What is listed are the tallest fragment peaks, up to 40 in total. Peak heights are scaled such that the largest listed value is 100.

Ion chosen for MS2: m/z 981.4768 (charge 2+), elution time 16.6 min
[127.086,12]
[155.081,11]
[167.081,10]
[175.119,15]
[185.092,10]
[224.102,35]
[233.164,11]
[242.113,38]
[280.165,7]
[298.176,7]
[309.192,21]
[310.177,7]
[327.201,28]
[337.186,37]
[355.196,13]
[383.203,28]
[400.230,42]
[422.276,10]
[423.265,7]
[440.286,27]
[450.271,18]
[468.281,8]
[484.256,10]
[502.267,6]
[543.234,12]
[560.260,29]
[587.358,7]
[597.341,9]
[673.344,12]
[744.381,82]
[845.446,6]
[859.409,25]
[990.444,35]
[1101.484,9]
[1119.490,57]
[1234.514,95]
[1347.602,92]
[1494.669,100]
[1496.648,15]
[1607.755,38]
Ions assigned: 127.086 a2, 155.081 b2, 167.081 int. PS-H2O, 175.119 y1, 185.092 int. PS, 224.102 b3-H2O, 242.113 b3, 280.165 int. PSL-H2O, 298.176 int. PSL, 327.201 a4, 337.186 b4-H2O, 355.196 b4, 383.203 y3-NH3, 400.230 y3, 440.286 a5, 450.271 b5-H2O, 468.281 b5, 543.234 y4-NH3, 560.260 y4, 597.341 b6-H2O, 673.344 y5, 744.381 y6, 859.409 y7, 990.444 y8, 1101.484 y9-H2O, 1119.490 y9, 1234.514 y10, 1347.602 y11, 1494.669 y12, 1607.755 y13
Putative IDs:
- GPSLLFLDEMDALC(+57.02)PQR 0.99
Formula: C85H136N22O27S2 | Theoretical neutral mass: 1960.9387 Da | Error: +0.2 ppm | Share of listed intensity explained: 90% | Residues the ladder does not order: G1-P2, P15-Q16

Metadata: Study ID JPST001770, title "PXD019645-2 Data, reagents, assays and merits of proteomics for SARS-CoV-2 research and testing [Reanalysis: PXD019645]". The protease here was trypsin. MS used: Orbitrap Fusion Lumos.